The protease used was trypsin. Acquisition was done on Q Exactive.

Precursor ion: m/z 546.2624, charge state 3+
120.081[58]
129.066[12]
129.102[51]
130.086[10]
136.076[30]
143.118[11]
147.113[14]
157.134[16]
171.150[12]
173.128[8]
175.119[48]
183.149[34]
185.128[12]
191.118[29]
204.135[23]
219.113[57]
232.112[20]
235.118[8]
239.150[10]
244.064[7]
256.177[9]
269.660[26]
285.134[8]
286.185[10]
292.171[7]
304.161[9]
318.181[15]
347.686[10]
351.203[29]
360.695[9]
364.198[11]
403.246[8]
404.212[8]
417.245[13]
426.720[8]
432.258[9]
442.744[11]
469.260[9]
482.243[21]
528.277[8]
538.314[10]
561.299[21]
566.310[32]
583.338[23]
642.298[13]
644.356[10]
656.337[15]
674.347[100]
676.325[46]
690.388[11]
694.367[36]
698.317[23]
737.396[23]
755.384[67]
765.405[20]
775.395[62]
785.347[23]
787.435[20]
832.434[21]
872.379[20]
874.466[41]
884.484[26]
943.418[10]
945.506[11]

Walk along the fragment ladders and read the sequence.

At charge 3+, a precursor m/z of 546.2624 gives a neutral mass of 1635.765 Da.

y-ion series, C-terminus onward, starting at 19.018 (water plus a proton):
y1 147.113: +128.095 = K
y2 204.135: +57.022 = G
y3 351.203: +147.068 = F
y4 482.243: +131.040 = M
y6 698.317: +216.074 = a gap, perhaps D + T, or E + S
y7 785.347: +87.030 = S
y8 872.379: +87.032 = S
y9 943.418: +71.039 = A
Gap from the last y ion to MH+: 693.35 = a stretch that the mass alone does not identify

b series (read from the N-terminus; start 1.007, a proton):
b2 256.177: +255.170 = a gap, perhaps R + V
b3 403.246: +147.069 = F
b4 566.310: +163.064 = Y
b5 694.367: +128.057 = Q
b6 765.405: +71.038 = A

Together the steps give [255.170]FYQASS[216.074]MFGK, with each open stretch written as its mass.

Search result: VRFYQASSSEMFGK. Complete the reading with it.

- VR: calculated 255.170, observed 255.170
- SE: calculated 216.075, observed 216.074
Calculated mass 1635.772 Da; observed 1635.765 Da.

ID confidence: 0.99
Fragment matches: immonium F 120.081 | y1-H2O 129.102 | y1-NH3 130.086 | immonium Y 136.076 | y1 147.113 | y2 204.135 | b2-NH3 239.150 | b2 256.177 | b5 2+ 347.686 | y3 351.203 | b3 403.246 | b7 2+ 426.720 | y4 482.243 | a4 538.314 | b4 566.310 | b5 694.367 | y6 698.317 | b6 765.405 | y7 785.347 | y8 872.379 | y9 943.418
Another precursor seems to contribute: IAFHTGQPIEQIER (3+, m/z 546.96): y1 175.119 | b2 185.128 | y2 304.161 | y3 417.245 | y5 674.347 | b7 755.384 | y6 787.435 | y7 884.484